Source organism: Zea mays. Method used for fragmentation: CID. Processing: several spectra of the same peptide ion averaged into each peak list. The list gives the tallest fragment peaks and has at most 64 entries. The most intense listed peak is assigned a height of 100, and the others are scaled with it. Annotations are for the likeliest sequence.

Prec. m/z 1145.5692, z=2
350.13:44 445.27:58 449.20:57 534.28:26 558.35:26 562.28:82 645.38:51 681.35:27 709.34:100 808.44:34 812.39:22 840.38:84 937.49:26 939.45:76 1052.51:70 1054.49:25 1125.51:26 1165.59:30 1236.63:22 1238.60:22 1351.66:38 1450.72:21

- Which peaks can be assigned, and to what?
  y4 445.27; y5 558.35; y6 645.38; y7 808.44; y8 937.49; y9 1052.51; y10 1165.59; y11 1236.63; y12 1351.66; y13 1450.72; b3 350.13; b4 449.20; b5 562.28; b6 709.34; b7 840.38; b8 939.45; b10 1125.51; b11 1238.60; a5 534.28; a6 681.35; a7 812.39

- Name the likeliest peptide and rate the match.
  GYEVLFMVDAIDEYSIGQLK [confident]

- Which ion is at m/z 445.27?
  m/z 445.27 is labelled y4, which refers to the last 4 residues (GQLK), charge 1+.

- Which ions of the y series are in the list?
  y4, y5, y6, y7, y8, y9, y10, y11, y12 and y13.

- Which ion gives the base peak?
  The annotation at m/z 709.34 is b6, which stands for the first 6 residues (GYEVLF), charge 1+.

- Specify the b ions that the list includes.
  b3, b4, b5, b6, b7, b8, b10 and b11.